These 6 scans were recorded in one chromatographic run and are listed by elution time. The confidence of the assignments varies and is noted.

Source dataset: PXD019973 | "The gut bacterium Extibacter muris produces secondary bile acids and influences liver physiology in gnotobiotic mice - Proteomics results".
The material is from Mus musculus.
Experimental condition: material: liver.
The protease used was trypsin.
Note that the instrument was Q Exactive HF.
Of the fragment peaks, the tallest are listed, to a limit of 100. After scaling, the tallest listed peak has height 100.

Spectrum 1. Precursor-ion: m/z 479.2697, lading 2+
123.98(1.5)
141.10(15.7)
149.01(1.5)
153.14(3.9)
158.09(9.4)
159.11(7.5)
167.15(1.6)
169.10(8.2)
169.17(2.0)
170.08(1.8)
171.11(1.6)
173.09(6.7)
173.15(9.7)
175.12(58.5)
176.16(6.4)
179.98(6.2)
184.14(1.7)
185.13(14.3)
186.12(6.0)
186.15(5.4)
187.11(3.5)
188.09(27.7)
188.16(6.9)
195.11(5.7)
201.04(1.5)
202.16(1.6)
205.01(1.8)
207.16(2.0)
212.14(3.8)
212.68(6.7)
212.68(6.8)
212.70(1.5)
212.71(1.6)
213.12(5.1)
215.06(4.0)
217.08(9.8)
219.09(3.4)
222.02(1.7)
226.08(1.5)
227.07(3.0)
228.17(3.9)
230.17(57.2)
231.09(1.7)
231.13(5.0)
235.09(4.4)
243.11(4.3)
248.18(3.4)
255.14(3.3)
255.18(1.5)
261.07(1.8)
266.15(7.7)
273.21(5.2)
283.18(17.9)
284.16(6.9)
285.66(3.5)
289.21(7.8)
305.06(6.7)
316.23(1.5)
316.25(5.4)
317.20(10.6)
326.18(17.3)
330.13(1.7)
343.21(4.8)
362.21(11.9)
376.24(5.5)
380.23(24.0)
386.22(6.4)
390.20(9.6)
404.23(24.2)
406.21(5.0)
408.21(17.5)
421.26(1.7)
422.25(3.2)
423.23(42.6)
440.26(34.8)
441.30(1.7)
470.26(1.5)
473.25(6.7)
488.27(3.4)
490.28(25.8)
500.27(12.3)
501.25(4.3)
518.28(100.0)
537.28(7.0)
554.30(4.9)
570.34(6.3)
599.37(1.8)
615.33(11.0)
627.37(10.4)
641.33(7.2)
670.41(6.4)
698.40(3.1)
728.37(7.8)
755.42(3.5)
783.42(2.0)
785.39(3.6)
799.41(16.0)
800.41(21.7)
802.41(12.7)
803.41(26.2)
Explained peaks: 175.12 -> y1, 343.21 -> y3, 440.26 -> y4, 554.30 -> y5, 641.33 -> y6, 317.20 -> b1, 404.23 -> b2, 518.28 -> b3, 615.33 -> b4, 783.42 -> b6, 158.09 -> y1-NH3, 326.18 -> y3-NH3, 422.25 -> y4-H2O, 423.23 -> y4-NH3, 537.28 -> y5-NH3, 386.22 -> b2-H2O, 500.27 -> b3-H2O, 501.25 -> b3-NH3, 289.21 -> a1, 376.24 -> a2, 490.28 -> a3, 755.42 -> a6, 470.26 -> precursor-H2O++, 141.10 -> int(PA-CO), 169.10 -> int(PA), 195.11 -> int(PP), 266.15 -> int(PPA), 230.17 -> intact tag
Interpretation: (tmt)-SSNPPAR, 0.90
PTMs: a TMT 6/10/11-plex tag on the N-terminus
Chemical formula: C37[13C]4H69N12[15N]O13
Measured neutral mass: 956.525 Da

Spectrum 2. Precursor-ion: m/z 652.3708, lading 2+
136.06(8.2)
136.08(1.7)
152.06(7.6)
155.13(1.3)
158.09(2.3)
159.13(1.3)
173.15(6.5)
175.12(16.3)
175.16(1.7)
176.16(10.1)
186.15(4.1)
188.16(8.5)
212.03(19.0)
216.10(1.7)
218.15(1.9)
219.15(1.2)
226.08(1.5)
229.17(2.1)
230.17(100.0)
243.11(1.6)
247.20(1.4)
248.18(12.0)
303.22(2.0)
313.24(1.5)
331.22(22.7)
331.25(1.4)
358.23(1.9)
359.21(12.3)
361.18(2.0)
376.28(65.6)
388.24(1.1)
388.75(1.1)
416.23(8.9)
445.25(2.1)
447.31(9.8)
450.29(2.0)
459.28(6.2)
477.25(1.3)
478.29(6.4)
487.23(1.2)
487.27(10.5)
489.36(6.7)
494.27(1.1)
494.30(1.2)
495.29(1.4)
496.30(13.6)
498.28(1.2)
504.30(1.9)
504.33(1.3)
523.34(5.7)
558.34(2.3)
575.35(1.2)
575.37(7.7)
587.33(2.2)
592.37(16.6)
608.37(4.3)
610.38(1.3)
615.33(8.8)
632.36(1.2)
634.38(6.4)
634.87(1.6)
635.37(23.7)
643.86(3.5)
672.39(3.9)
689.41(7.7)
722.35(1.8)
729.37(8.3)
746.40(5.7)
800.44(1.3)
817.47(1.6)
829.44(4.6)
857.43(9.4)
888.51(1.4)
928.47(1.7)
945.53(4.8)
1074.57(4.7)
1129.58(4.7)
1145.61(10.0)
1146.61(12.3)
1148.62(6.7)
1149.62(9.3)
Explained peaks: 376.28 -> y1, 447.31 -> y2, 575.37 -> y3, 689.41 -> y4, 817.47 -> y5, 888.51 -> y6, 945.53 -> y7, 359.21 -> b1, 416.23 -> b2, 487.27 -> b3, 615.33 -> b4, 729.37 -> b5, 857.43 -> b6, 928.47 -> b7, 558.34 -> y3-NH3, 672.39 -> y4-NH3, 800.44 -> y5-NH3, 331.22 -> a1, 388.24 -> a2, 459.28 -> a3, 587.33 -> a4, 829.44 -> a6, 643.86 -> precursor-NH3++, 230.17 -> intact tag
Interpretation: (tmt)-EGAQNQAK(tmt), 0.99
PTMs: a TMT 6/10/11-plex tag on the N-terminus and a TMT 6/10/11-plex tag on K8
Chemical formula: C49[13C]8H96N14[15N]2O18
Measured neutral mass: 1302.727 Da
Peptide ends: one end was not made by the enzyme

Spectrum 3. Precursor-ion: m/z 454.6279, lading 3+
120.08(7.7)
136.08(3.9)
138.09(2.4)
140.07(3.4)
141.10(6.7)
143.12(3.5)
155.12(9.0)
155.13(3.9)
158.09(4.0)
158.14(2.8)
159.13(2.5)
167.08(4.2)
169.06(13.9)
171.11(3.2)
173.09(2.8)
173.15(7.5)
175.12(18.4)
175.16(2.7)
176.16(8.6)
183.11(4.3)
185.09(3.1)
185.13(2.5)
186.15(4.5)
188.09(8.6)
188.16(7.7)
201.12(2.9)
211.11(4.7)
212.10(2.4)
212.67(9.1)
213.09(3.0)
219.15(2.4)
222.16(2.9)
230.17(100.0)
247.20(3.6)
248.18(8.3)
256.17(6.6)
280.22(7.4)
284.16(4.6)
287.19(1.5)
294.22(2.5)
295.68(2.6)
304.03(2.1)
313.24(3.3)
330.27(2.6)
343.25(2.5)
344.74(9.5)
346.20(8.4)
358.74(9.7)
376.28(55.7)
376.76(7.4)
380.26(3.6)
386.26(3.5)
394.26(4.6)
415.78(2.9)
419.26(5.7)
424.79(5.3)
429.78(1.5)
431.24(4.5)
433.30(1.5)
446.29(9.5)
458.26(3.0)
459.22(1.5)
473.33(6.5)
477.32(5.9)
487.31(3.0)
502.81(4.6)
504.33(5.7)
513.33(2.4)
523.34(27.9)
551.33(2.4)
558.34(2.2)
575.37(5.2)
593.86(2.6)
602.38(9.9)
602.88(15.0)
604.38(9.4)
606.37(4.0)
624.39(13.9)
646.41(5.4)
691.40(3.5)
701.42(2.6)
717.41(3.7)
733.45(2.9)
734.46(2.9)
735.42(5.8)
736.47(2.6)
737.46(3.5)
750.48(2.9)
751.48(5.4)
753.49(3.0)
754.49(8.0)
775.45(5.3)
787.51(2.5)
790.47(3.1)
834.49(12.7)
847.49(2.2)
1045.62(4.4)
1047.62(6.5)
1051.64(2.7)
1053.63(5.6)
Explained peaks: 376.28 -> y1, 433.30 -> y2, 504.33 -> y3, 575.37 -> y4, 646.41 -> y5, 358.74 -> b2++, 787.51 -> b3, 394.26 -> b3++, 429.78 -> b4++, 487.31 -> y3-NH3, 558.34 -> y4-NH3, 230.17 -> intact tag
Interpretation: (tmt)-EK(tmt)AAAGK(tmt), 0.70; other, 0.30
Measured neutral mass: 1360.862 Da

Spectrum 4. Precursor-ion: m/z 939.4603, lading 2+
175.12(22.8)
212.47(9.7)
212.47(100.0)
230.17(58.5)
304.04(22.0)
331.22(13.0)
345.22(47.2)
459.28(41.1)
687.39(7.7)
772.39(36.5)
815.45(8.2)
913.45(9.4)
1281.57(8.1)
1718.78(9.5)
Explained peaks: 175.12 -> y1, 345.22 -> y3, 772.39 -> y7, 331.22 -> b1, 459.28 -> b2, 687.39 -> b4, 815.45 -> b5, 230.17 -> intact tag
Interpretation: (tmt)-TQVEQC(cam)EPTNDAVR selected as M+2, 0.99
PTMs: a TMT 6/10/11-plex tag on the N-terminus and carbamidomethylation on C6
Chemical formula: C73[13C]4H127N22[15N]O29S
Measured neutral mass: 1876.906 Da (M+2 peak)

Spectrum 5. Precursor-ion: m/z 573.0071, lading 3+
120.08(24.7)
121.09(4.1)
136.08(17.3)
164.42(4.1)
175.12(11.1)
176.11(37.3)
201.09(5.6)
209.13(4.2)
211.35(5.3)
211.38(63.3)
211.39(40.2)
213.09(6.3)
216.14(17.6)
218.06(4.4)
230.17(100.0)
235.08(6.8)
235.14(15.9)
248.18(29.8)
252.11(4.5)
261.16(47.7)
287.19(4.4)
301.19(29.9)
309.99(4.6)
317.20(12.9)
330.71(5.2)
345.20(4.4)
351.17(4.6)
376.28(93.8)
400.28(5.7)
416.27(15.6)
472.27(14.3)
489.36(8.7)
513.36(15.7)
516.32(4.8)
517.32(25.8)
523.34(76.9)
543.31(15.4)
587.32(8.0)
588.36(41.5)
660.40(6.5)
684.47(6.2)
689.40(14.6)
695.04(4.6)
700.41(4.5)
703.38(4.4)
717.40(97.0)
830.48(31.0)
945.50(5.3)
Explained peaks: 376.28 -> y1, 523.34 -> y2, 660.40 -> y3, 330.71 -> y3++, 317.20 -> b1, 416.27 -> b2, 517.32 -> b3, 588.36 -> b4, 717.40 -> b5, 830.48 -> b6, 689.40 -> a5, 201.09 -> int(AE), 252.11 -> int(NH), 120.08 -> immonium F, 230.17 -> intact tag
Interpretation: (tmt)-SVTAELLNHFK(tmt), 0.99
PTMs: a TMT 6/10/11-plex tag on the N-terminus and a TMT 6/10/11-plex tag on K11
Chemical formula: C73[13C]8H131N17[15N]2O21
Measured neutral mass: 1715.999 Da
Peptide ends: one end was not made by the enzyme

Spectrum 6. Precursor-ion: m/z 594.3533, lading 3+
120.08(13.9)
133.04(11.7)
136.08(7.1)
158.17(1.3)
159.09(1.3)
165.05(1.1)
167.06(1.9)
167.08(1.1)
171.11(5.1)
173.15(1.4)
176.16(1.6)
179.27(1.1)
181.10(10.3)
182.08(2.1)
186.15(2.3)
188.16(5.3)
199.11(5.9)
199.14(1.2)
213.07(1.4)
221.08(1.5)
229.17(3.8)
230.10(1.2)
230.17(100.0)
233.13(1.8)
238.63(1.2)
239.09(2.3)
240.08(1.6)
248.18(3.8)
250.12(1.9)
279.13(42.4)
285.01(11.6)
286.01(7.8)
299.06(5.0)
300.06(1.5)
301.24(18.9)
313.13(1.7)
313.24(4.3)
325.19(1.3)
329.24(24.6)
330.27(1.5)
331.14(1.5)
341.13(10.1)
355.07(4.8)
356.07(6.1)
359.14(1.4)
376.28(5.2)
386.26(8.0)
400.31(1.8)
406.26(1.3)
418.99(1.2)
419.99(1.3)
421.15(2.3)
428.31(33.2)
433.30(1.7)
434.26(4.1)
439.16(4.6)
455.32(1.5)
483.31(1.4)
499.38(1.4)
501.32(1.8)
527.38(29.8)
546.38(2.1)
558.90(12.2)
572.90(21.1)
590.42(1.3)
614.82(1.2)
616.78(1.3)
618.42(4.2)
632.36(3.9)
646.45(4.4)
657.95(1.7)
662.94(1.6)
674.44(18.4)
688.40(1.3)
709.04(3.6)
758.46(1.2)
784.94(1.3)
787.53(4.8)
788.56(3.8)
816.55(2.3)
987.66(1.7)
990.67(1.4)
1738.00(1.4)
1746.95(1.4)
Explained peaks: 182.08 -> y1, 279.13 -> y2, 439.16 -> y3, 329.24 -> b1, 428.31 -> b2, 527.38 -> b3, 674.44 -> b4, 787.53 -> b5, 572.90 -> b6++, 421.15 -> y3-H2O, 662.94 -> b8-H2O++, 301.24 -> a1, 400.31 -> a2, 499.38 -> a3, 646.45 -> a4, 171.11 -> int(PT-CO), 181.10 -> int(PT-H2O), 199.11 -> int(PT), 199.14 -> int(VV), 341.13 -> int(PTC(cam)-H2O), 359.14 -> int(PTC(cam)), 455.32 -> int(K(tmt)P), 618.42 -> int(FIK(tmt)), 120.08 -> immonium F, 133.04 -> immonium C(cam), 136.08 -> immonium Y, 230.17 -> intact tag
Interpretation: (tmt)-VVVFIK(tmt)PTC(cam)PY, 0.99
PTMs: a TMT 6/10/11-plex tag on the N-terminus, a TMT 6/10/11-plex tag on K6 and carbamidomethylation on C9
Chemical formula: C80[13C]8H139N15[15N]2O19S
Measured neutral mass: 1780.038 Da
Peptide ends: one end was not made by the enzyme